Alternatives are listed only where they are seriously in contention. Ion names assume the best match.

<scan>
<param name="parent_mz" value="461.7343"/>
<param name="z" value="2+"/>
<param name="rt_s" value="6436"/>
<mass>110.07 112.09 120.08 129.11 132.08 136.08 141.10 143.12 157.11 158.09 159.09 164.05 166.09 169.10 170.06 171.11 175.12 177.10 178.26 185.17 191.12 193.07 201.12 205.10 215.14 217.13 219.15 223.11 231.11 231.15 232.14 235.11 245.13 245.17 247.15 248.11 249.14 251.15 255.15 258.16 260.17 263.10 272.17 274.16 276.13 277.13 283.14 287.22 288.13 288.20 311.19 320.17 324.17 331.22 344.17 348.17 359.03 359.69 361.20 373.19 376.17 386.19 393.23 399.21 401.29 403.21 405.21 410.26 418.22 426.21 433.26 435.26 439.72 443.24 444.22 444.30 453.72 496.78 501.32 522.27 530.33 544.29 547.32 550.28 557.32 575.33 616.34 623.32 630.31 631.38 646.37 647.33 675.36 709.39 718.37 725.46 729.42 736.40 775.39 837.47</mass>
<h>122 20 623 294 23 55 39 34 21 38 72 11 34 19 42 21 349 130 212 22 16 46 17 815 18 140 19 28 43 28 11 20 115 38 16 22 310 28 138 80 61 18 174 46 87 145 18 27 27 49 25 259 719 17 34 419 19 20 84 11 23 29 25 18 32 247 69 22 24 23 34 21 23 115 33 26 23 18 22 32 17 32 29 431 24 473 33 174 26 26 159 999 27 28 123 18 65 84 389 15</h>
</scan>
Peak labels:
- 112.09: immonium R-NH3
- 120.08: immonium F
- 141.10: internal-AP-CO
- 157.11: y1-H2O
- 158.09: y1-NH3
- 169.10: internal-AP
- 175.12: y1
- 177.10: a2
- 205.10: b2
- 217.13: internal-PF-CO
- 245.13: internal-PF
- 255.15: y2-NH3
- 272.17: y2
- 276.13: b3
- 324.17: y5++
- 359.69: y6++
- 373.19: b4
- 376.17: internal-PFM
- 386.19: y3-NH3
- 403.21: y3
- 550.28: y4
- 630.31: y5-NH3
- 647.33: y5
- 718.37: y6
- 775.39: y7
Proposed sequence: FGAPFMPR
P(correct): 0.99
Backbone bonds with an ion: 7 of 7; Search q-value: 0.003; Source protein: Phosphoenolpyruvate carboxykinase (ATP) (pckA, Q2KE66); Position in protein: 397-404; Organism: Rhizobium etli; Measured neutral mass: 921.454 Da; Order not fixed by the main ion series: none

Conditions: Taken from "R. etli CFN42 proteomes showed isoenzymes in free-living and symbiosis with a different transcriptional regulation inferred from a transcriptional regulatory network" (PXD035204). The sample was prepared from Rhizobium etli CFN 42. Digestion of the proteins employed trypsin. Tandem mass spectra were obtained on LTQ by means of HCD fragmentation.